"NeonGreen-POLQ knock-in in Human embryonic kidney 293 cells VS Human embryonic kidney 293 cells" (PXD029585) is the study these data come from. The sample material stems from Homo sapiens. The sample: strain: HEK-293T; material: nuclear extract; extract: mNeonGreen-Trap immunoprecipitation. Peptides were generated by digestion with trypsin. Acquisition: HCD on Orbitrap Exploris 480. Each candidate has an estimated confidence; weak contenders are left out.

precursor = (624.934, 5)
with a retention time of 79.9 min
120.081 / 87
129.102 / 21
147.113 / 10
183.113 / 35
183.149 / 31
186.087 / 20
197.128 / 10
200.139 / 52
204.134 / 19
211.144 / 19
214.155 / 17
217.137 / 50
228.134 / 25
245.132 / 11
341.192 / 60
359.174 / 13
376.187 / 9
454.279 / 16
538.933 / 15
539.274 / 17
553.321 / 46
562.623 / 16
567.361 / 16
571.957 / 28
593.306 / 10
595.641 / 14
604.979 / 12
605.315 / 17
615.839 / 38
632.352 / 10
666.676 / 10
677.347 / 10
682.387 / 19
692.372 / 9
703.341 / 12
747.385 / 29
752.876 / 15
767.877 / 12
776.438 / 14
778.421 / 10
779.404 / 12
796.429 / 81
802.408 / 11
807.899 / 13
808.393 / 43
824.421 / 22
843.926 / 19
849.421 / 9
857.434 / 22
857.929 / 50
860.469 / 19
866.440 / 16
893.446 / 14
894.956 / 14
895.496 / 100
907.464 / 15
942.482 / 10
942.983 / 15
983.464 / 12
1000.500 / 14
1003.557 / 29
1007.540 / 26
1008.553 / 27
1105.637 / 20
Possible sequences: {"QVFGTHTTQKELFDVVANPLVNDLIHGK": "probable, 90%"}
Modified residues: none
Matched intensity: 59%
Bond coverage: 11 of 27
Order taken from the database: Q1-V2, F3-V15, V16-N18, P19-L20
Interpreted peaks:
| m/z | ion |
|---|---|
| 120.08 | Imm-F |
| 129.10 | y1-18 |
| 147.11 | y1 |
| 183.15 | internal PL-28 |
| 186.09 | internal AN |
| 200.14 | a2 |
| 204.13 | y2 |
| 211.14 | internal PL |
| 228.13 | b2 |
| 341.19 | y3 |
| 376.19 | internal LFD |
| 454.28 | y4 |
| 553.32 | y10^2 |
| 567.36 | y5 |
| 677.35 | b12-17^2 |
| 682.39 | y6 |
| 778.42 | y7-18 |
| 779.40 | y7-17 |
| 796.43 | y7 |
| 807.90 | b14-18^2 |
| 808.39 | b14-17^2 |
| 857.43 | b15-18^2 |
| 857.93 | b15-17^2 |
| 866.44 | b15^2 |
| 895.50 | y8 |
| 907.46 | b16-17^2 |
| 942.48 | b17-18^2 |
| 942.98 | b17-17^2 |
| 983.46 | b9-17 |
| 1105.64 | y10 |